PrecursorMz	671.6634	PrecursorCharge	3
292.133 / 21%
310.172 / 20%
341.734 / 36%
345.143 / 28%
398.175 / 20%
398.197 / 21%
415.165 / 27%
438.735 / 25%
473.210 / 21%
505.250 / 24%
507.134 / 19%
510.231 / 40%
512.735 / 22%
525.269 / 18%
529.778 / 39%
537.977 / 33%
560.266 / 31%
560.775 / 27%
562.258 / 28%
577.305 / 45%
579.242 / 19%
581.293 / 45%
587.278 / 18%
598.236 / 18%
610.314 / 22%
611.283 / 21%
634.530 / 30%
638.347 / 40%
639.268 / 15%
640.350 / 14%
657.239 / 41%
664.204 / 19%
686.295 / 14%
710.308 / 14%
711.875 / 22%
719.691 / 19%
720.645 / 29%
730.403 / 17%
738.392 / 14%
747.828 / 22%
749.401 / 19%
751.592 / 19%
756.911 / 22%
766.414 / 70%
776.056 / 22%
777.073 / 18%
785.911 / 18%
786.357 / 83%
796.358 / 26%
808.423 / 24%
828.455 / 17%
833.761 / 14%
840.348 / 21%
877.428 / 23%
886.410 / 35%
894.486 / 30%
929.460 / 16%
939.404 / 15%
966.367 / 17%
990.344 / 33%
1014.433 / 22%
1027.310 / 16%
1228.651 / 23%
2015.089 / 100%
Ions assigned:
  310.172 y2 +YK
  525.269 y4 +SQ
  638.347 y5 +L
  766.414 y6 +Q
  510.231 b4
  639.268 b5 +E
  786.357 b6 +F
  877.428 y7-NH3
  438.735 y7-H2O++
  939.404 b8-NH3
  611.283 a5
Candidates:
1) FFTNEFVAYQQLSQYK: 90%
Mods: none
Formula: C96H133N21O27
Calculated mass: 2011.9680 Da
Error: +0.2 ppm
Explained intensity: 22%
Backbone bonds with an ion: 7 of 15
Order not fixed by the main ion series: F1-N4, V7-Q10, S13-Q14, Y15-K16

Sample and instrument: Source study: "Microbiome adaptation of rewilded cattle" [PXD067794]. Organism of origin: Bos taurus. Conditions of this sample: material: feces; setting: rewilded free-ranging herd, forest and coastal foraging; extract: microbial cell protein, in-gel tryptic digest. The peptides come from proteins digested with trypsin. Instrument of acquisition: timsTOF Pro.